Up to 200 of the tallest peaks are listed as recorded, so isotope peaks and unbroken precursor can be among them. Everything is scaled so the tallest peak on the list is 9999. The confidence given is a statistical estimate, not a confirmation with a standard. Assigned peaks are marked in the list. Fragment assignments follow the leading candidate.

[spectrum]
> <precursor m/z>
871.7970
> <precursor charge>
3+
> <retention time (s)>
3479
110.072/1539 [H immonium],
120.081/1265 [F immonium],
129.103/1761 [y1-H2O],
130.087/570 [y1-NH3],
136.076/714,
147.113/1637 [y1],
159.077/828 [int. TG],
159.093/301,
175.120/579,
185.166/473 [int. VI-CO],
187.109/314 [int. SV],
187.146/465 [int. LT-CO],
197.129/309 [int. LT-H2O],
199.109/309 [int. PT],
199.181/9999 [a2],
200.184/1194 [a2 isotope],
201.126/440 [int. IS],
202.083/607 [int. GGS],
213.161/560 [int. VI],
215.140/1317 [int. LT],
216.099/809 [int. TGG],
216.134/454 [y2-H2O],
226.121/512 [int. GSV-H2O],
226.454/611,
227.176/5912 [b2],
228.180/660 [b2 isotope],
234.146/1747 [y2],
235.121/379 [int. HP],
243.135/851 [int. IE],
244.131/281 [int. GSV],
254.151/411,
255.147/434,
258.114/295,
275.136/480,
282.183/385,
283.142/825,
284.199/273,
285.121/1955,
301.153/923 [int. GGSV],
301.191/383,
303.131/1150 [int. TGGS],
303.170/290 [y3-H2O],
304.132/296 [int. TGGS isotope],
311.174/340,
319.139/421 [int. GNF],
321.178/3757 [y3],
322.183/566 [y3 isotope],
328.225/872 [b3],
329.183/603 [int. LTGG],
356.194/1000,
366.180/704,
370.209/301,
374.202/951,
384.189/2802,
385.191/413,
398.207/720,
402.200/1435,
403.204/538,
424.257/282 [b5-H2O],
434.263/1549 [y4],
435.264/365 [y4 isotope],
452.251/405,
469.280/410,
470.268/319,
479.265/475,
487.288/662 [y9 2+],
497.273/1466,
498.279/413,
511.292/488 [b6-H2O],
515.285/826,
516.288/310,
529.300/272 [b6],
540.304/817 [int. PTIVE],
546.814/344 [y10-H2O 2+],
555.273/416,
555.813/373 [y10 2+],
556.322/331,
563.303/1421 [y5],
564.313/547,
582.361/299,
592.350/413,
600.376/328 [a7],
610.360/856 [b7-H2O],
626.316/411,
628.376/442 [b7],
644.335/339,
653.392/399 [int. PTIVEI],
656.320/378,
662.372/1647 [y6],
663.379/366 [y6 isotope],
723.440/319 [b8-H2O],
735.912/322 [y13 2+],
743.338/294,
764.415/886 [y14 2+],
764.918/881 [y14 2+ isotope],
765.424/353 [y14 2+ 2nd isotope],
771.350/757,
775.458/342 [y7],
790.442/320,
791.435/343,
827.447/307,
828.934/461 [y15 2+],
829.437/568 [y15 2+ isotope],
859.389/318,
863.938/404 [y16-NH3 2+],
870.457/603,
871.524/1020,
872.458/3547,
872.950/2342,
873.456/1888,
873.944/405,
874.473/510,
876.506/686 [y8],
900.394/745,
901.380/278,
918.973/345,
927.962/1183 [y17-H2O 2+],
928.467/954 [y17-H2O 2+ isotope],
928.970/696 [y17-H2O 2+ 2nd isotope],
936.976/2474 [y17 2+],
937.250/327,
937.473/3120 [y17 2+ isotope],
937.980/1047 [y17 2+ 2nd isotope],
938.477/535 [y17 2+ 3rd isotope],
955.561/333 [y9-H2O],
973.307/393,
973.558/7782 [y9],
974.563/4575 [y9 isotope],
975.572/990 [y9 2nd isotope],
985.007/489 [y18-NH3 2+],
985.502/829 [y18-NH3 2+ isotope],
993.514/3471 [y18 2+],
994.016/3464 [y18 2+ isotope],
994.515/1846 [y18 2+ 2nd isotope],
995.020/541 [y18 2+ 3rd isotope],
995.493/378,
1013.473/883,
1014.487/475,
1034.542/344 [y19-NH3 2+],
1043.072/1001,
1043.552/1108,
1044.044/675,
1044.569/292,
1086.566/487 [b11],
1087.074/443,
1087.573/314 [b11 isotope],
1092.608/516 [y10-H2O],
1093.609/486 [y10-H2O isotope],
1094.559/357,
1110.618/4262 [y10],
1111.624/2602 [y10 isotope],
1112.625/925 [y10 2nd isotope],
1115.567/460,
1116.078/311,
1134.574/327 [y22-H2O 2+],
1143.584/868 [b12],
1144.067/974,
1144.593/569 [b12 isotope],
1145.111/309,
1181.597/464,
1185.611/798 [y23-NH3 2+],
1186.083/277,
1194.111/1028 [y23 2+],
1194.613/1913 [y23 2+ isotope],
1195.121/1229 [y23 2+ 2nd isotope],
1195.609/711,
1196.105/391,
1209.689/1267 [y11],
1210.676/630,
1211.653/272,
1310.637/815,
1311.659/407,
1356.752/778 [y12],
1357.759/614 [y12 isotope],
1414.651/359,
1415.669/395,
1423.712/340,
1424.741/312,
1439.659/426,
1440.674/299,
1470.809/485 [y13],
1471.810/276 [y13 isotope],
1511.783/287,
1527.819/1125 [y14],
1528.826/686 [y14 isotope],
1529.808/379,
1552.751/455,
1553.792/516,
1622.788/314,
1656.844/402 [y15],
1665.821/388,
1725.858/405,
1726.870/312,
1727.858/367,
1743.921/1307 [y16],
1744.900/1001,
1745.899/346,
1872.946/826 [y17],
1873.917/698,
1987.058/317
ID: ILTGGSVIESEGNFVHPTIVEISSK [confident]
Chemical formula: C116H189N29O39
Theoretical neutral mass: 2612.3697 Da
Precursor mass error: -0.2 ppm
Matched intensity: 67%
Cleavages seen: 21 of 24
Measured neutral mass: 2612.369 Da
Order not fixed by the main ion series: G4-S6

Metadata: Digestion of the proteins employed trypsin. Ion dissociation was performed by HCD.